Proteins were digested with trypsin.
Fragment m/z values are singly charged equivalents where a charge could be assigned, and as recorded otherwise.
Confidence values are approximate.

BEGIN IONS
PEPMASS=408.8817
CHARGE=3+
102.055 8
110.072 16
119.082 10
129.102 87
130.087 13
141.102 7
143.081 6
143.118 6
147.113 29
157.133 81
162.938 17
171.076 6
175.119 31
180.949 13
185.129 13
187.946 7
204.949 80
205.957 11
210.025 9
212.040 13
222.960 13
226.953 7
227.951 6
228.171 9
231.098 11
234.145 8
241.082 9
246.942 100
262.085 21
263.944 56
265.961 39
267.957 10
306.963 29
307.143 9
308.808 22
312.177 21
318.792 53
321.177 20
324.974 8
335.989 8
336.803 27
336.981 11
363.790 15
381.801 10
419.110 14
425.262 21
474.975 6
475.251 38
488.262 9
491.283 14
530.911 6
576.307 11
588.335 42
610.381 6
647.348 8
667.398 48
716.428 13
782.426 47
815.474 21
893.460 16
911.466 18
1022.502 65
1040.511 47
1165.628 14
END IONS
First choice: AIEEDGGKIHR, 0.99
Modified residues: none
Precursor error: -2.1 ppm
Share of listed intensity explained: 30%
Bond coverage: 8 of 10
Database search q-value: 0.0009
Order not fixed by the main ion series: A1-I2, G7-K8
Assigned peaks: 102.055 = immonium E, 110.072 = immonium H, 157.133 = a2, 175.119 = y1, 185.129 = b2, 312.177 = y2, 425.262 = y3, 610.381 = y5, 667.398 = y6, 782.426 = y7, 893.460 = y8-H2O, 911.466 = y8, 1022.502 = y9-H2O, 1040.511 = y9